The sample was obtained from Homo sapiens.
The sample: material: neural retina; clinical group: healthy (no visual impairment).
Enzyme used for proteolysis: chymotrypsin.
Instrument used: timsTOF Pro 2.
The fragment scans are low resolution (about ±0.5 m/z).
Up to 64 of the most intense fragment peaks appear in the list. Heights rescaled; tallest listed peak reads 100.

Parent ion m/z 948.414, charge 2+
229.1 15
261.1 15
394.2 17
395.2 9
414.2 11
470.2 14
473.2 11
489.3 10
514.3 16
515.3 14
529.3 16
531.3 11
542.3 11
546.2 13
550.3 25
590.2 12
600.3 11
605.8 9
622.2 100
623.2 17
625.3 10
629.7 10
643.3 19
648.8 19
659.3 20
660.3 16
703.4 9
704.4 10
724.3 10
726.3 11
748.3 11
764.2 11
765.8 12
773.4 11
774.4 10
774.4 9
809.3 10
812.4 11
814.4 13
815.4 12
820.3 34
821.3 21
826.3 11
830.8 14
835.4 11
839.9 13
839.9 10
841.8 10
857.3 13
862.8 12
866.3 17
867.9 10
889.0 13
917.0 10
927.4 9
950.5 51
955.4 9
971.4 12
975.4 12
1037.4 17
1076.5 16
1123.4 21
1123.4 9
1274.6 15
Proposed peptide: TQSTIEISSEPTPMDEM, 90%
PTMs: none | Chemical formula: C77H126N18O33S2 | Monoisotopic mass: 1894.8176 Da | Taxon: Homo sapiens | Precursor neutral mass: 1894.813 Da | Termini: one end was not made by the enzyme | Order not shown by the fragments: T1-I5, S8-E10, P11-T12, P13-M14, D15-M17
Fragment assignments:
mz,ion
261.1,y2-H2O
394.2,y3
514.3,b5-NH3
531.3,b5
622.2,y5
623.2,y5 iso1
643.3,b6-NH3
660.3,b6
773.4,b7
820.3,y7
821.3,y7 iso1
1076.5,b10
1123.4,y10
1274.6,b12